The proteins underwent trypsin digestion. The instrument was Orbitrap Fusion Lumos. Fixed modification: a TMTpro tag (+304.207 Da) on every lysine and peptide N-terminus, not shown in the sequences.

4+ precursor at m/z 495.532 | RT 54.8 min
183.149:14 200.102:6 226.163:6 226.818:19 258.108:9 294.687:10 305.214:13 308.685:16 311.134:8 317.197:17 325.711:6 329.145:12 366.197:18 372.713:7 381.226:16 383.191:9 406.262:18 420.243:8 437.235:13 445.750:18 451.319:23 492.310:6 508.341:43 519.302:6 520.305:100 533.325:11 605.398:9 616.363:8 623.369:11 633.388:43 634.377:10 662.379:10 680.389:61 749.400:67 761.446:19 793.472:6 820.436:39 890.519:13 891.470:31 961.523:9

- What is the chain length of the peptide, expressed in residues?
  It contains 13 residues.

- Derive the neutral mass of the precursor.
  1978.099 Da, i.e. (m/z − 1.00728) × 4.

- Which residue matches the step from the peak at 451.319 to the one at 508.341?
  Difference 57.022, in line with glycine (G) (residue mass 57.021).

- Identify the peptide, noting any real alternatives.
  TNLQEAQPLGN[+0.9840]GK, 99%

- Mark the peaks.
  [(520.31, "b2"), (680.39, "y4"), (633.39, "b3"), (508.34, "y2"), (451.32, "y1"), (761.45, "b4"), (406.26, "b1"), (890.52, "y6"), (305.21, "cleaved tag"), (329.15, "int(QEA)"), (623.37, "y3"), (662.38, "y4-H2O"), (258.11, "int(QE)"), (383.19, "int(PLGN[+0.9840])"), (605.40, "a3"), (961.52, "b6"), (311.13, "int(QEA-H2O)"), (616.36, "b3-NH3"), (226.16, "y1^2"), (200.10, "int(AQ)"), (492.31, "a2"), (793.47, "y5")]

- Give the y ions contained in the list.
  y1, y2, y3, y4, y5 and y6.

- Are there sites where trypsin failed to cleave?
  None.

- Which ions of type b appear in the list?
  b1, b2, b3, b4 and b6.